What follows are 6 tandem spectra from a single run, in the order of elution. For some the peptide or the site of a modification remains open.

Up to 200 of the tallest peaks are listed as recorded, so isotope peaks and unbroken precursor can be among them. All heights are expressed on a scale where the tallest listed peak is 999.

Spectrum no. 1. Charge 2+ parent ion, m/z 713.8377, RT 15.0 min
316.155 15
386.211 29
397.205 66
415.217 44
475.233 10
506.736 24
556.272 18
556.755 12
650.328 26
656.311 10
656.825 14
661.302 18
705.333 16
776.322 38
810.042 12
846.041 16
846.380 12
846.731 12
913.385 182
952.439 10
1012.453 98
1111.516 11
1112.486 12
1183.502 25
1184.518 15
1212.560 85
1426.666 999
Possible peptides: unknown

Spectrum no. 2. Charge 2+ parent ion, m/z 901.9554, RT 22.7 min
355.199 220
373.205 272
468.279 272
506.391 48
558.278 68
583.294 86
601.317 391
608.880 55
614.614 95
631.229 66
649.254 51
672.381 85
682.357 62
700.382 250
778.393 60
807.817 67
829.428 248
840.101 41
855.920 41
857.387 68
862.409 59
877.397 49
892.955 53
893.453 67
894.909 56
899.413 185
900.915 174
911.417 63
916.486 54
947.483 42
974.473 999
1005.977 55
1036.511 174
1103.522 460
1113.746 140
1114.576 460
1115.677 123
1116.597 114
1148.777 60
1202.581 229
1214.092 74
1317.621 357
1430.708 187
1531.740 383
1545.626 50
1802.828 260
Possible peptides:
- [+57.0215]-TITLDVEPSDSIDNVK | 0.35
Matched peaks: 974.47 y9; 1103.52 y10; 1202.58 y11; 1317.62 y12; 1430.71 y13; 1531.74 y14; 373.21 b3; 601.32 b5; 700.38 b6; 829.43 b7; 355.20 b3-H2O; 468.28 b4-H2O; 892.96 parent-H2O(2+); 893.45 parent-NH3(2+)

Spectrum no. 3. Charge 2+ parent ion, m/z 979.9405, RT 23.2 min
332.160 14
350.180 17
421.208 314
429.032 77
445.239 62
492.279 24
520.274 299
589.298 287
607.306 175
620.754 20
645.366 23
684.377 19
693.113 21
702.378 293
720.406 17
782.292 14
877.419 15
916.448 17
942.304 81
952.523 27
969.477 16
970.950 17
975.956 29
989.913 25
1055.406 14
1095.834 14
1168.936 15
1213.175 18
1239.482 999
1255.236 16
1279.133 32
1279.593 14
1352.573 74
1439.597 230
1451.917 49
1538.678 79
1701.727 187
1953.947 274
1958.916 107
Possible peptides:
- [+57.0215]-TVYVSLPSLC[+57.0215]C[+57.0215]DEC[+57.0215]AK | 0.70
Matched peaks: 782.29 y6; 942.30 y7; 1055.41 y8; 1239.48 y10; 1352.57 y11; 1439.60 y12; 1538.68 y13; 1701.73 y14; 421.21 b3; 520.27 b4; 607.31 b5; 720.41 b6; 589.30 b5-H2O; 702.38 b6-H2O; 492.28 a4; 970.95 parent-H2O(2+)

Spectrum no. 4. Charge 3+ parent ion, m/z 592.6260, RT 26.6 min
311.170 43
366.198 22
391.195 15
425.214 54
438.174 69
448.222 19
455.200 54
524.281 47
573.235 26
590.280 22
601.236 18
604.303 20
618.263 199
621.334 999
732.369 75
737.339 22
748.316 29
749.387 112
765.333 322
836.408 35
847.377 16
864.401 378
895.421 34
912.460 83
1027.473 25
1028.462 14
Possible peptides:
- [+57.0215]-NPWYFVYQPVSYR | 0.65
Matched peaks: 425.21 y3; 524.28 y4; 621.33 y5; 311.17 y5(2+); 749.39 y6; 912.46 y7; 455.20 b3; 618.26 b4; 765.33 b5; 864.40 b6; 1027.47 b7; 604.30 y5-NH3; 732.37 y6-NH3; 366.20 y6-H2O(2+); 895.42 y7-NH3; 448.22 y7-NH3(2+); 438.17 b3-NH3; 601.24 b4-NH3; 748.32 b5-NH3; 847.38 b6-NH3; 737.34 a5; 836.41 a6; 391.20 internal VYQ

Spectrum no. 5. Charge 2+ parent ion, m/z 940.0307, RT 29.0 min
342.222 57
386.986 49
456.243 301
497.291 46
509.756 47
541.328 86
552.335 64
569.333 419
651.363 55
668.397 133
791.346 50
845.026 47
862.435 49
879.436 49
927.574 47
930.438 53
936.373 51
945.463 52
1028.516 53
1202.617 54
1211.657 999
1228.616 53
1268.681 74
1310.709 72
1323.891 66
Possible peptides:
- [+57.0215]-GLLDIVPAGVLNGEDVIK | 0.35
Matched peaks: 1211.66 y12; 1310.71 y13; 456.24 b4; 569.33 b5; 668.40 b6; 541.33 a5

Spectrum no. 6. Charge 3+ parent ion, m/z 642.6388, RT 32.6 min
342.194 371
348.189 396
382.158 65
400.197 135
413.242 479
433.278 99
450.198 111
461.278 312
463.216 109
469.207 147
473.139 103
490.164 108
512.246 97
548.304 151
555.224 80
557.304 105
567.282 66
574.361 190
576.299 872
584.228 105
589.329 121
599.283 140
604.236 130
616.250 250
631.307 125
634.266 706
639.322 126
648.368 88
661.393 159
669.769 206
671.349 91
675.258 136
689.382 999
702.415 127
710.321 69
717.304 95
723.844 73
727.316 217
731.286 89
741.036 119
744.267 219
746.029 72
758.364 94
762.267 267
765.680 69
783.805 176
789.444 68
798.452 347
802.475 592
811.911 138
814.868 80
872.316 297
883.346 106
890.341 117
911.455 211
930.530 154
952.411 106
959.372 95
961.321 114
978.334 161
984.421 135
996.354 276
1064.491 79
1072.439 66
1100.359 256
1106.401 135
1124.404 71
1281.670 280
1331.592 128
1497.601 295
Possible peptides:
- DLIAYLIQSC[+57.0215]DPSNTSE | 0.90
Molecular formula: C81H128N20O32S
Matched peaks: 634.27 y6; 996.35 y9; 1124.40 y10; 413.24 b4; 576.30 b5; 689.38 b6; 802.48 b7; 930.53 b8; 616.25 y6-H2O; 731.29 y7-H2O; 978.33 y9-H2O; 1106.40 y10-H2O; 548.30 a5; 661.39 a6; 348.19 internal IAY

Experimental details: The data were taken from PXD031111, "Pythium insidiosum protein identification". The sample material stems from Pythium sp. PV So7. Cell-free culture filtrate from Sabouraud dextrose broth cultures (7 days), concentrated, separated by SDS-PAGE, gel lanes cut and in-gel trypsin digested; nano-LC C18 (45 min gradient), micrOTOF-Q II data-dependent MS/MS; Mascot search against the Pi-S genome. The protease used was trypsin. The instrument was Bruker Daltonics micrOTOF series.